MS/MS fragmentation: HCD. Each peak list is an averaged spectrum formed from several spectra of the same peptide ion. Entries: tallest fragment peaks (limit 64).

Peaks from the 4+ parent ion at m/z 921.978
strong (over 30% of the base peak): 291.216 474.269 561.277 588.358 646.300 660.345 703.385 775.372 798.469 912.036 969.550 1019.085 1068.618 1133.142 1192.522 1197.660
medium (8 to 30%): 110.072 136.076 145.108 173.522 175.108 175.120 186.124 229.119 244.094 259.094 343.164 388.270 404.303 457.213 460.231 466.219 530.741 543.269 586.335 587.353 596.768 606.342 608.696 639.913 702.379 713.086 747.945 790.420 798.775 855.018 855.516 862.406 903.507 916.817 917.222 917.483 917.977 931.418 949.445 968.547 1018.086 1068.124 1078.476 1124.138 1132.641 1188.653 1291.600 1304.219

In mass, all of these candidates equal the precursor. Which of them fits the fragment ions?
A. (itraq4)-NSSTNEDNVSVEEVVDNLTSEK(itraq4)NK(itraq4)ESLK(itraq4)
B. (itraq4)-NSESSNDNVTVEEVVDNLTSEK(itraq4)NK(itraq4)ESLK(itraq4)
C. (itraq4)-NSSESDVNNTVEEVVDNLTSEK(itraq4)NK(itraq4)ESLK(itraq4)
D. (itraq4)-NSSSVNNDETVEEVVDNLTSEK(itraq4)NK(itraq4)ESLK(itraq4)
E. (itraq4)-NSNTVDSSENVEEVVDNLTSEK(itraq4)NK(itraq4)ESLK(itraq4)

The answer is E.

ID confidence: 99%
Fragment matches: 291.216 y1, 404.303 y2, 639.913 y7(2+), 747.945 y9(2+), 798.469 y10(2+), 855.018 y11(2+), 912.036 y12(2+), 969.550 y13(2+), 1019.085 y14(2+), 1068.618 y15(2+), 1133.142 y16(2+), 1197.660 y17(2+), 798.775 y17(3+), 1304.219 y19(2+), 460.231 b3, 561.277 b4, 660.345 b5, 775.372 b6, 862.406 b7, 949.445 b8, 1078.476 b9, 1192.522 b10, 1291.600 b11, 1124.138 y16-H2O(2+), 1188.653 y17-H2O(2+), 543.269 b4-H2O, 931.418 b8-H2O, 917.483 prec-H2O(4+), 229.119 VE internal, 244.094 EN internal, 259.094 EE internal, 343.164 ENV internal, 145.108 cleaved tag, 855.516 y11(2+) 13C